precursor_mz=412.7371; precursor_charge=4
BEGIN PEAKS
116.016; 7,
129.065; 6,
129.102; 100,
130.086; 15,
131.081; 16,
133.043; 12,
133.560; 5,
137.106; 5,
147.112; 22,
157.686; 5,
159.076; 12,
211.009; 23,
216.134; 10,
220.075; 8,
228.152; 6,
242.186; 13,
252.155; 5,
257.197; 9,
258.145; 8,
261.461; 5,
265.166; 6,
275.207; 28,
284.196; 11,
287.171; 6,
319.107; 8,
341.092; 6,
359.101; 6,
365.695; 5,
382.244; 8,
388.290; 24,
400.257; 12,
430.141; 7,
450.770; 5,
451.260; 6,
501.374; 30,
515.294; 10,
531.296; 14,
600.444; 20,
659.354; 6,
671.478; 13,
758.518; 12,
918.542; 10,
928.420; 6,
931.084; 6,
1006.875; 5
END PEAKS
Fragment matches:
y1 +K	147.112
y2 +K	275.207
y3 +L	388.290
y4 +L	501.374
y5 +V	600.444
y6 +A	671.478
y7 +S	758.518
y8 +C[Carbamidomethyl]	918.542
b2 +AS	159.076
b3 +K	287.171
b4 +I	400.257
b5 +M	531.296
b7++ +AQ	365.695
y1-H2O	129.102
y1-NH3	130.086
y2-H2O	257.197
y8-H2O++	450.770
y8-NH3++	451.260
y9-NH3++	515.294
b4-H2O	382.244
a2	131.081
internal SK	216.134
internal KI	242.186
internal SAV	258.145
internal AVL	284.196
internal C[Carbamidomethyl]SA	319.107
imm. C(cam)	133.043
Putative peptide: ASKIMAQC[Carbamidomethyl]SAVLLKK
Confidence: very strong
Modified residues: carbamidomethylation on C8 | Molecular formula: C71H130N20O20S2 | Precursor mass error: -1.1 ppm | Bond coverage: 12 of 14 | Neutral mass: 1646.919 Da | Order not fixed by the main ion series: A1-S2, A6-Q7

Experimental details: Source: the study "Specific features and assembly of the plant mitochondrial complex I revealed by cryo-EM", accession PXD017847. Sample origin: Brassica oleracea var. botrytis. Analysis was carried out on Q Exactive.